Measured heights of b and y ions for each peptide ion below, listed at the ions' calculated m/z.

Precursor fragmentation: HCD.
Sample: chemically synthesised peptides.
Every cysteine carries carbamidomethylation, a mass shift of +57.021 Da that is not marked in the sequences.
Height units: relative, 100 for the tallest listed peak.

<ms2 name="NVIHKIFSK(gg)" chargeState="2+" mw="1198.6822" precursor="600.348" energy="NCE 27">
<m_z>214.119 261.156 327.203 348.188 437.251 464.262 493.793 495.256 543.327 608.340 705.441 736.435 852.509 873.494 939.541 986.578</m_z>
<abundance>74 49 23 43 22 20 71 18 38 14 21 35 27 100 16 82</abundance>
<ann>"b2" "y1" "b3" "y2" "y6++" "b4" "y7++" "y3" "y8++" "y4" "b6" "y5" "b7" "y6" "b8" "y7"</ann>
</ms2>

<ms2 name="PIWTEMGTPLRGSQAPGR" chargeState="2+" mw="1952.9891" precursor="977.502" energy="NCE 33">
<m_z>175.119 211.144 232.140 329.193 397.223 400.230 498.271 519.794 528.289 598.828 615.321 627.314 664.349 672.342 728.870 758.354 779.394 872.433 916.423 928.975 1038.580 1196.649 1282.661 1426.715 1554.773 1779.885</m_z>
<abundance>82 65 6 51 42 19 16 19 8 13 12 30 100 39 10 12 14 48 13 19 10 8 12 7 9 13</abundance>
<ann>"y1" "b2" "y2" "y3" "b3" "y4" "b4" "y10++" "y5" "y12++" "y6" "b5" "y13++" "y7" "y14++" "b6" "y15++" "y16++" "b8" "y17++" "y10" "y12" "b11" "b13" "b14" "b17"</ann>
</ms2>

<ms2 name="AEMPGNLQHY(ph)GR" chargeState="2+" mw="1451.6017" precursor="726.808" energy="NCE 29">
<m_z>175.119 201.087 232.140 332.127 475.170 484.211 512.722 561.248 612.229 626.768 853.372 967.415 1024.436 1121.489</m_z>
<abundance>6 19 1 1 4 2 5 100 8 32 6 2 6 30</abundance>
<ann>"y1" "b2" "y2" "b3" "y3" "y7++" "y8++" "y9++" "y4" "y10++" "y6" "y7" "y8" "y9"</ann>
</ms2>

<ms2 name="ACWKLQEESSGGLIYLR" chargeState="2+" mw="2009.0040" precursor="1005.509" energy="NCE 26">
<m_z>175.119 232.075 288.203 418.154 451.266 546.249 564.350 659.333 734.456 787.392 791.477 796.936 878.509 889.975 916.435 965.541 969.991 1045.477 1094.584 1132.509 1223.627 1351.685 1446.668 1464.769 1559.752</m_z>
<abundance>34 34 22 36 69 33 22 79 7 44 23 63 32 90 38 73 8 37 70 10 74 100 8 82 10</abundance>
<ann>"y1" "b2" "y2" "b3" "y3" "b4" "y4" "b5" "y6" "b6" "y7" "y14++" "y8" "y15++" "b7" "y9" "y16++" "b8" "y10" "b9" "y11" "y12" "b13" "y13" "b14"</ann>
</ms2>

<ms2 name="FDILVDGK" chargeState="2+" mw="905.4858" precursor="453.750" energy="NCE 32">
<m_z>147.113 204.134 263.103 319.161 376.187 418.230 489.271 531.314 644.398 759.425</m_z>
<abundance>9 91 74 100 15 78 1 91 68 44</abundance>
<ann>"y1" "y2" "b2" "y3" "b3" "y4" "b4" "y5" "y6" "y7"</ann>
</ms2>

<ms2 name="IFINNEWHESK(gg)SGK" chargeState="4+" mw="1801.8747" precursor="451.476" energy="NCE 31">
<m_z>147.113 204.134 261.160 291.166 296.151 374.244 375.193 443.723 488.287 527.759 533.304 536.762 592.280 601.283 620.336 658.305 715.326 731.372 749.379 771.868 886.438 1072.517 1201.560</m_z>
<abundance>16 20 62 29 2 4 5 27 3 4 4 40 21 15 23 52 100 6 33 19 33 12 4</abundance>
<ann>"y1" "y2" "b2" "y3" "y7+++" "b3" "y6++" "y7++" "b4" "b8++" "y4" "y8++" "b9++" "y9++" "y5" "y10++" "y11++" "b6" "y6" "y12++" "y7" "y8" "y9"</ann>
</ms2>

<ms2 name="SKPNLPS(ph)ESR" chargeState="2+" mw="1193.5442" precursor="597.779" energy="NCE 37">
<m_z>175.119 216.134 262.151 313.187 328.126 391.194 490.216 655.245 979.424</m_z>
<abundance>35 100 96 5 16 21 28 26 42</abundance>
<ann>"y1" "b2" "y2" "b3" "y5++" "y3" "y8++" "y5" "y8"</ann>
</ms2>

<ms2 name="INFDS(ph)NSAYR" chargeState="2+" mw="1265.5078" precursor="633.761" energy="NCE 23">
<m_z>175.119 228.134 338.182 375.203 409.219 490.230 520.198 577.219 777.293 892.320 1039.388 1153.431</m_z>
<abundance>11 73 7 14 4 11 20 26 26 47 100 23</abundance>
<ann>"y1" "b2" "y2" "b3" "y3" "b4" "y8++" "y9++" "y6" "y7" "y8" "y9"</ann>
</ms2>

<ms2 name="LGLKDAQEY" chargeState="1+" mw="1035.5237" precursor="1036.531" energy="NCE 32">
<m_z>171.113 182.081 284.197 311.124 412.292 527.319 598.356 726.414 753.341 855.457 866.425 923.447</m_z>
<abundance>10 7 15 3 27 100 87 63 48 56 15 15</abundance>
<ann>"b2" "y1" "b3" "y2" "b4" "b5" "b6" "b7" "y6" "b8" "y7" "y8"</ann>
</ms2>

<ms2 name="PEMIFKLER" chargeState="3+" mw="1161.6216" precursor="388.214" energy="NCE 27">
<m_z>175.119 209.126 227.103 273.174 304.162 346.708 358.143 403.250 417.246 430.241 468.770 471.227 533.292 545.341 618.296 692.409 746.391 805.493</m_z>
<abundance>30 5 34 7 27 14 50 16 100 2 28 21 31 47 5 50 1 16</abundance>
<ann>"y1" "y3++" "b2" "y4++" "y2" "y5++" "b3" "y6++" "y3" "b7++" "y7++" "b4" "y8++" "y4" "b5" "y5" "b6" "y6"</ann>
</ms2>